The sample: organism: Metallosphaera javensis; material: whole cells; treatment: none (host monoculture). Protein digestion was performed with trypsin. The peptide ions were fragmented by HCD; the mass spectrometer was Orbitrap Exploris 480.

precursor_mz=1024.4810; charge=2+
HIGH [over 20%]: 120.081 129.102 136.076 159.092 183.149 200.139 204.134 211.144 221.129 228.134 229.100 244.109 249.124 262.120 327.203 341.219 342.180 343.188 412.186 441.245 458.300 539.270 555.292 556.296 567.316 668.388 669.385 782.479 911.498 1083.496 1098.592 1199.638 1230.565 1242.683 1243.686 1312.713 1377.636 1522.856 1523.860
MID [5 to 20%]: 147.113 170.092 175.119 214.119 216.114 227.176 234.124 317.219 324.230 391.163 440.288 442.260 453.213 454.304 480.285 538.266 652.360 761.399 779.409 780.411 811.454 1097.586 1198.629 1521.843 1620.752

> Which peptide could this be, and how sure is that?
LAGWGWFFGDEGSASYIGK (almost certain)

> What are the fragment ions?
- 120.08: imm F
- 129.10: y1-H2O+
- 136.08: imm Y
- 147.11: y1+
- 159.09: imm W
- 204.13: y2+
- 317.22: y3+
- 480.29: y4+
- 567.32: y5+
- 1083.50: y11+
- 1230.57: y12+
- 1377.64: y13+
- 1620.75: y15+